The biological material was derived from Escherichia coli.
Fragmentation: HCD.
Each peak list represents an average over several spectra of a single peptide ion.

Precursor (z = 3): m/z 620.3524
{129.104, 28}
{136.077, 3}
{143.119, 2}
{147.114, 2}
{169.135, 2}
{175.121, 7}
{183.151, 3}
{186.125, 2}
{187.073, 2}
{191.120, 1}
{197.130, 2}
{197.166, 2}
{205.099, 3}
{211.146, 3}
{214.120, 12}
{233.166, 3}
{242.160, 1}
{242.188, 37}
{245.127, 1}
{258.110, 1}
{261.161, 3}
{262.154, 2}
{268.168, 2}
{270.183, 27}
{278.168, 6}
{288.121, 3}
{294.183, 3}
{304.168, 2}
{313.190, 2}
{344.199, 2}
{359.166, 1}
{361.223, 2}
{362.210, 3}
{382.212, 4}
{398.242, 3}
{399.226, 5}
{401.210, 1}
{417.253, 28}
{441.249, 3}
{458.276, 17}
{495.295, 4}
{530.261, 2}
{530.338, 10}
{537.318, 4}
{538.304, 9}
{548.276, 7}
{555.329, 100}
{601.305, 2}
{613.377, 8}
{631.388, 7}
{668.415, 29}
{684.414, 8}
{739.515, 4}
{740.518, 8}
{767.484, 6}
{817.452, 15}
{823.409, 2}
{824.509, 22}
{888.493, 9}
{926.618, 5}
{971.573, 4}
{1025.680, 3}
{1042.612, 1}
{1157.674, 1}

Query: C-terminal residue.
Arginine (R).

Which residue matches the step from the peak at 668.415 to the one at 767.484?
The spacing of 99.069 matches valine (V), whose residue mass is 99.068.

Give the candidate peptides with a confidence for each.
(cam)-VIFLTADAFGVLPPVSR, probability 99%

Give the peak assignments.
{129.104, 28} a1
{136.077, 3} ?
{143.119, 2} ?
{147.114, 2} ?
{169.135, 2} internal PV-CO
{175.121, 7} y1
{183.151, 3} internal LP-CO
{186.125, 2} ?
{187.073, 2} internal AD
{191.120, 1} ?
{197.130, 2} internal PV
{197.166, 2} ?
{205.099, 3} internal FG
{211.146, 3} internal LP
{214.120, 12} ?
{233.166, 3} internal IF-CO
{242.160, 1} ?
{242.188, 37} a2
{245.127, 1} y2-NH3
{258.110, 1} internal ADA
{261.161, 3} internal IF
{262.154, 2} y2
{268.168, 2} ?
{270.183, 27} b2
{278.168, 6} y5 2+
{288.121, 3} internal TAD
{294.183, 3} internal PPV
{304.168, 2} internal FGV
{313.190, 2} ?
{344.199, 2} y3-NH3
{359.166, 1} ?
{361.223, 2} y3
{362.210, 3} internal FLT
{382.212, 4} ?
{398.242, 3} ?
{399.226, 5} ?
{401.210, 1} internal LTAD
{417.253, 28} b3
{441.249, 3} y4-NH3
{458.276, 17} y4
{495.295, 4} ?
{530.261, 2} ?
{530.338, 10} b4
{537.318, 4} y5-H2O
{538.304, 9} y5-NH3
{548.276, 7} ?
{555.329, 100} y5
{601.305, 2} ?
{613.377, 8} b5-H2O
{631.388, 7} b5
{668.415, 29} y6
{684.414, 8} b6-H2O
{739.515, 4} ?
{740.518, 8} ?
{767.484, 6} y7
{817.452, 15} b7
{823.409, 2} ?
{824.509, 22} y8
{888.493, 9} b8
{926.618, 5} ?
{971.573, 4} y9
{1025.680, 3} ?
{1042.612, 1} y10
{1157.674, 1} ?